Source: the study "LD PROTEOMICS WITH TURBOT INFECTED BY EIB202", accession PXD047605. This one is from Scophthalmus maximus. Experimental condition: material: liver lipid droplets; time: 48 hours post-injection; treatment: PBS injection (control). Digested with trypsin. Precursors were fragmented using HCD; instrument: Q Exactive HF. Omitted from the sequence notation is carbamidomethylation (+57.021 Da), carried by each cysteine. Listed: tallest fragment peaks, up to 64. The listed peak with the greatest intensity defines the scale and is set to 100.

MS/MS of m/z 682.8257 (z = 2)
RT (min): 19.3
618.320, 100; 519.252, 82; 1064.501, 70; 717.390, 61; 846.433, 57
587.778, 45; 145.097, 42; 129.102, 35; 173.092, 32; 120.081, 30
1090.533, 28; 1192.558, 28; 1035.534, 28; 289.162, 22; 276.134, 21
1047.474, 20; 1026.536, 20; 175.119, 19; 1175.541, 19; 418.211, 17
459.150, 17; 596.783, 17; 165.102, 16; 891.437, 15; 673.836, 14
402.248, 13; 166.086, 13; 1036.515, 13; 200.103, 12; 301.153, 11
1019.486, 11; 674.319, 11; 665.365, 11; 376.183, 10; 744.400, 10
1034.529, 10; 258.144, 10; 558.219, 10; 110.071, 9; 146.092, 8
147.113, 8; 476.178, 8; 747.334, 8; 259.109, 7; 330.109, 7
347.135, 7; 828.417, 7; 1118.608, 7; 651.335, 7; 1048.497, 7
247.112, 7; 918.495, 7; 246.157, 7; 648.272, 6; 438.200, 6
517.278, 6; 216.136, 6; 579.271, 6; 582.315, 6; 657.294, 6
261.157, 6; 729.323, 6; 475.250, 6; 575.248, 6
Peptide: TAQW[Dioxidation]EVVTENR (strong)
Modifications: dioxidation on W4; Chemical formula: C57H89N17O22; Backbone bonds with an ion: 8 of 10; Neutral mass: 1363.637 Da; Order not shown by the fragments: T1-A2, T8-E9
Fragment annotation: 175.119 is y1, 289.162 is y2, 519.252 is y4, 618.320 is y5, 717.390 is y6, 846.433 is y7, 1064.501 is y8, 1192.558 is y9, 596.783 is y9++, 173.092 is b2, 301.153 is b3, 747.334 is b6, 828.417 is y7-H2O, 1047.474 is y8-NH3, 1175.541 is y9-NH3, 587.778 is y9-H2O++, 729.323 is b6-H2O, 145.097 is a2, 674.319 is p-NH3++, 200.103 is int. AQ, 347.135 is int. QW[Dioxidation], 476.178 is int. QW[Dioxidation]E, 575.248 is int. QW[Dioxidation]EV